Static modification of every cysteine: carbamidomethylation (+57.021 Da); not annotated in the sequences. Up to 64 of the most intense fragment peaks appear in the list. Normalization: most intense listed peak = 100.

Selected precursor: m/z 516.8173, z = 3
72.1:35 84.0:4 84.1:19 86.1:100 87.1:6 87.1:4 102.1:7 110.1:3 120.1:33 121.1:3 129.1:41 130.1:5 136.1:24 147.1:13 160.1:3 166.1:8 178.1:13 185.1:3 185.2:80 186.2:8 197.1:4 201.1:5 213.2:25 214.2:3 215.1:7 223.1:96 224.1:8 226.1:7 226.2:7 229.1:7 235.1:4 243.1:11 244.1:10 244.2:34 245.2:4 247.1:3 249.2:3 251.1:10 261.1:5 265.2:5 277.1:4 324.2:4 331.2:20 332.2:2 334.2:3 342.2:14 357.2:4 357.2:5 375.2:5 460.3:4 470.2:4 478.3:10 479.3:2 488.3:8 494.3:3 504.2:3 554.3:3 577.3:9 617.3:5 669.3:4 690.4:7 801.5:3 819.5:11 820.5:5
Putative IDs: {"KELNS[+79.9663]N[+0.9840]N[+0.9840]GT[+79.9663]S[+79.9663]DQ": "80%", "KELN[+0.9840]S[+79.9663]NN[+0.9840]GT[+79.9663]S[+79.9663]DQ": "10%"}
The site of the modification is ambiguous.
Labelled peaks (best match):
72.1 35 ?
84.0 4 ?
84.1 19 ?
86.1 100 immonium L/I
87.1 6 ?
87.1 4 ?
102.1 7 ?
110.1 3 ?
120.1 33 ?
121.1 3 ?
129.1 41 y_1-H2O
130.1 5 ?
136.1 24 ?
147.1 13 y_1
160.1 3 ?
166.1 8 ?
178.1 13 ?
185.1 3 ?
185.2 80 ?
186.2 8 ?
197.1 4 ?
201.1 5 ?
213.2 25 ?
214.2 3 ?
215.1 7 ?
223.1 96 ?
224.1 8 ?
226.1 7 ?
226.2 7 ?
229.1 7 ?
235.1 4 ?
243.1 11 b_4(2+)
244.1 10 ?
244.2 34 ?
245.2 4 ?
247.1 3 ?
249.2 3 ?
251.1 10 ?
261.1 5 ?
265.2 5 ?
277.1 4 ?
324.2 4 ?
331.2 20 y_3-H3PO4
332.2 2 ?
334.2 3 ?
342.2 14 ?
357.2 4 ?
357.2 5 ?
375.2 5 ?
460.3 4 ?
470.2 4 b_8(2+)
478.3 10 ?
479.3 2 ?
488.3 8 ?
494.3 3 ?
504.2 3 ?
554.3 3 b_5-H3PO4
577.3 9 ?
617.3 5 ?
669.3 4 b_6-H3PO4
690.4 7 ?
801.5 3 ?
819.5 11 ?
820.5 5 ?

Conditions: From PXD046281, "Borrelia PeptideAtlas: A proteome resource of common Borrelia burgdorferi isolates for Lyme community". Derived from Borreliella burgdorferi. The sample: strain: B31; time: stationary phase; method: Q Exactive. Low-resolution MS/MS; allow 0.5 m/z on fragment masses.